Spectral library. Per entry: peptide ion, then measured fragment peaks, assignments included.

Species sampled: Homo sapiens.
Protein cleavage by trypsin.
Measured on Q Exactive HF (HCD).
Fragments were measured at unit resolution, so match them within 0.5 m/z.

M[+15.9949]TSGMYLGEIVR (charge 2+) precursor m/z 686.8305
1124.59	100 y10
849.47	87 y7
1037.53	69 y9
573.29	68 y5
361.01	54
175.13	52 y1
359.04	51
288.24	47
221.11	47 a2
249.17	46 b2
357.21	44
129.13	44
475.15	44
157.08	42 y1-H2O
343.06	41
199.15	41
360.03	40
225.12	39
187.14	38
355.11	35
476.17	33
242.17	33
227.17	33
136.09	32 Imm-Y
341.05	32
431.07	31
1018.47	31
1146.57	30
226.18	29
1059.51	28
980.49	28 y8
185.18	27
387.27	26 y3
272.12	26
300.17	26
183.23	25
1225.54	25 y11
356.04	25
889.55	24
201.18	23
430.10	23
809.39	22
215.22	21
342.07	21
149.14	20
223.06	20
1125.58	20 y10 iso1
167.06	20
388.13	20
429.10	20
972.53	19
274.15	18 y2
130.10	18
477.11	18
131.10	18
243.08	18
155.08	18
285.11	18
301.12	17
147.14	17
169.08	17
283.09	17
403.08	17
689.30	17
Confidence in the match: very strong